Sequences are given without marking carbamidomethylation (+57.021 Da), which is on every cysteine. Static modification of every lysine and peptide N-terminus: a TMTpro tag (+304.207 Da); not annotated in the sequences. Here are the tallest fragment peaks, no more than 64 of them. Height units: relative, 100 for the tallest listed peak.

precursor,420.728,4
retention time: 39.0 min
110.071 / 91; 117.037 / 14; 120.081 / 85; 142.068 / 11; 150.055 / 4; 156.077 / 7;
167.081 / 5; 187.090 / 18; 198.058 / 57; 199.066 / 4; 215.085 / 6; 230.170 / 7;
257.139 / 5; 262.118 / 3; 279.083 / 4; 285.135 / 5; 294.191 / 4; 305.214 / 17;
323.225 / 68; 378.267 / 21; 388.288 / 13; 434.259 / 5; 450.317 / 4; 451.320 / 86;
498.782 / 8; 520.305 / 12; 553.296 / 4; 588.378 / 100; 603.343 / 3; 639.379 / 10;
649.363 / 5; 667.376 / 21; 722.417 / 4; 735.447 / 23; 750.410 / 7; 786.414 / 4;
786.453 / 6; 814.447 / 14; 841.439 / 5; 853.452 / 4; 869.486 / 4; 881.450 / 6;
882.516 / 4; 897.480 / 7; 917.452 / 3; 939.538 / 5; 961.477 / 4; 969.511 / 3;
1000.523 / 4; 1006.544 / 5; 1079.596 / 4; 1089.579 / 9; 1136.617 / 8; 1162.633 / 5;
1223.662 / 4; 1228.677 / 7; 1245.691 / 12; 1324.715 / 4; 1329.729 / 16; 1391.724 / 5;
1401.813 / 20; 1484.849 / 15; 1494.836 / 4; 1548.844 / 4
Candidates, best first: {"M(ox)MTGGFFHK": "55%", "MM(ox)TGGFFHK": "40%"}
Source protein: 4-aminobutyrate aminotransferase, mitochondrial (Abat, P50554); Taxon: Rattus norvegicus; Neutral mass: 1678.883 Da
Peak annotations under the best match:
110.071 / 91 immonium H; 117.037 / 14 ?; 120.081 / 85 immonium F; 142.068 / 11 ?; 150.055 / 4 ?; 156.077 / 7 ?;
167.081 / 5 ?; 187.090 / 18 ?; 198.058 / 57 ?; 199.066 / 4 ?; 215.085 / 6 ?; 230.170 / 7 ?;
257.139 / 5 FH-CO internal; 262.118 / 3 GGF internal; 279.083 / 4 ?; 285.135 / 5 FH internal; 294.191 / 4 ?; 305.214 / 17 tag ion;
323.225 / 68 ?; 378.267 / 21 ?; 388.288 / 13 ?; 434.259 / 5 ?; 450.317 / 4 ?; 451.320 / 86 y1;
498.782 / 8 y6++; 520.305 / 12 ?; 553.296 / 4 ?; 588.378 / 100 y2; 603.343 / 3 ?; 639.379 / 10 ?;
649.363 / 5 ?; 667.376 / 21 ?; 722.417 / 4 ?; 735.447 / 23 y3; 750.410 / 7 ?; 786.414 / 4 ?;
786.453 / 6 ?; 814.447 / 14 ?; 841.439 / 5 ?; 853.452 / 4 ?; 869.486 / 4 ?; 881.450 / 6 b6-CH4SO;
882.516 / 4 y4; 897.480 / 7 ?; 917.452 / 3 ?; 939.538 / 5 y5; 961.477 / 4 ?; 969.511 / 3 ?;
1000.523 / 4 ?; 1006.544 / 5 ?; 1079.596 / 4 y7-H2O; 1089.579 / 9 ?; 1136.617 / 8 ?; 1162.633 / 5 ?;
1223.662 / 4 ?; 1228.677 / 7 ?; 1245.691 / 12 ?; 1324.715 / 4 ?; 1329.729 / 16 ?; 1391.724 / 5 ?;
1401.813 / 20 ?; 1484.849 / 15 ?; 1494.836 / 4 ?; 1548.844 / 4 ?

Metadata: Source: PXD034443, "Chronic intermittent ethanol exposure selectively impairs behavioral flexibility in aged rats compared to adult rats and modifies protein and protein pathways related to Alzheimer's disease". Species sampled: Rattus norvegicus. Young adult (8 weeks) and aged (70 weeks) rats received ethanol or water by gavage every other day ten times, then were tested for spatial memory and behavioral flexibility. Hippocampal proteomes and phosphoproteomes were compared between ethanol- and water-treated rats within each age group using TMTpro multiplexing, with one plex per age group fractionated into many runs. The protein sample was treated with trypsin for digestion. The experiment used Q Exactive HF as its mass spectrometer.